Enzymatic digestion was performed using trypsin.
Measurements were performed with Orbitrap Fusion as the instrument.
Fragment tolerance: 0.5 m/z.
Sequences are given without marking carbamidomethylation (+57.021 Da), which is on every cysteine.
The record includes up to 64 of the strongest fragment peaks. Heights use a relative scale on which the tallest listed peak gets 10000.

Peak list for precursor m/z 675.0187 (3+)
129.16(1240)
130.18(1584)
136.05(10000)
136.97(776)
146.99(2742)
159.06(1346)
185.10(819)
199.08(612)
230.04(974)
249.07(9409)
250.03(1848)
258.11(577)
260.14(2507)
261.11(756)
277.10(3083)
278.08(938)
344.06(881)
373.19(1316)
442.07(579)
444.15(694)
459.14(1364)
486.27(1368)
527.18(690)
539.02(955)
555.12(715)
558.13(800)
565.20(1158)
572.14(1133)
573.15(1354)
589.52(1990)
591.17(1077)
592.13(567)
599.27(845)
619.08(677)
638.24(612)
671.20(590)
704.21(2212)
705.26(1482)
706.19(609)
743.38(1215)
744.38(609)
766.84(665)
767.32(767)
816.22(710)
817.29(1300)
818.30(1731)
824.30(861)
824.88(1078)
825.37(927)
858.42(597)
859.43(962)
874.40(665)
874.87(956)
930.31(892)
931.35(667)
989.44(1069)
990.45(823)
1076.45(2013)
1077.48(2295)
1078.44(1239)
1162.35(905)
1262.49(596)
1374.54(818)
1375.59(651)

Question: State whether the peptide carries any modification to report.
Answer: No, none.

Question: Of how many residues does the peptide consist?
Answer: It contains 17 residues.

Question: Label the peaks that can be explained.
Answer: {"imm Y": 136.05, "y1": 146.99, "a2": 249.07, "y2": 260.14, "b2": 277.10, "y3": 373.19, "y4": 486.27, "y9 2+": 539.02, "y6": 743.38, "y6 isotope": 744.38, "y13 2+": 767.32, "b7-H2O": 816.22, "y14 2+": 824.88, "y7": 858.42, "y8": 989.44, "y8 isotope": 990.45, "y9": 1076.45, "b11-H2O": 1262.49}

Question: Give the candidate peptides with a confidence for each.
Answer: YLVDNDNLSMDKEIIIK - secure